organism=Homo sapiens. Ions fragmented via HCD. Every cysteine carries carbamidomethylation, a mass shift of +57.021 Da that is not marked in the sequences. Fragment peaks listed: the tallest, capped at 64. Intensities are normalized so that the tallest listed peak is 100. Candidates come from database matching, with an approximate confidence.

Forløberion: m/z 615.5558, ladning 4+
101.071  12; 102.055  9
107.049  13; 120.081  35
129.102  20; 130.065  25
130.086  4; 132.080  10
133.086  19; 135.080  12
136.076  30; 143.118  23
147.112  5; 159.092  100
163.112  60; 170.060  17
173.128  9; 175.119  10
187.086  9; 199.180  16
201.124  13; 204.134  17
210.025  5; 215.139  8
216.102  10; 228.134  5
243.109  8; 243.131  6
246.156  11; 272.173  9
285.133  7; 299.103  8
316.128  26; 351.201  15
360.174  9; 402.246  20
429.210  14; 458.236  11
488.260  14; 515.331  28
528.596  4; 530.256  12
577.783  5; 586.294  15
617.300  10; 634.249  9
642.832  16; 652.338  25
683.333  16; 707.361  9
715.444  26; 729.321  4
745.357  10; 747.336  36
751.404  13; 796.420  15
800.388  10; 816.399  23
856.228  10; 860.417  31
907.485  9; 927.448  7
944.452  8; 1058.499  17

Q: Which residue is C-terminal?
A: Residue: lysine (K).

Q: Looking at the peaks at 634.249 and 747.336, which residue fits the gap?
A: A difference of 113.087 is observed; it matches leucine or isoleucine (L/I), residue mass 113.084.

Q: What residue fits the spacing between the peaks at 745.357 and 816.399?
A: A difference of 71.042 is observed; it matches alanine (A), residue mass 71.037.

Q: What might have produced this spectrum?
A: M(ox)GGKEDLIWELLNQAQEHFGK
Confidence: 99%
Other possibilities: none

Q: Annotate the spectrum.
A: 101.07 imm(Q); 102.06 imm(E); 120.08 imm(F); 129.10 y1-H2O; 130.09 y1-NH3; 147.11 y1; 159.09 imm(W); 204.13 y2; 351.20 y3; 429.21 int IWE; 488.26 y4; 577.78 y10-NH3^2; 586.29 y10^2; 617.30 y5; 634.25 b6; 642.83 y11^2; 683.33 b7-CH4SO; 707.36 y12^2; 729.32 b7-H2O; 745.36 y6; 747.34 b7; 796.42 b8-CH4SO; 800.39 y13^2; 816.40 y7; 860.42 b8; 944.45 y8; 1058.50 y9

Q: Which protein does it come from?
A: Serotransferrin (TF, P02787), residues 275 to 295.

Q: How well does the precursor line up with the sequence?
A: theoretical_mz=615.5561; error=-0.4 ppm.

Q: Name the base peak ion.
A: The peak at m/z 159.092 belongs to imm(W), i.e. the immonium ion of tryptophan.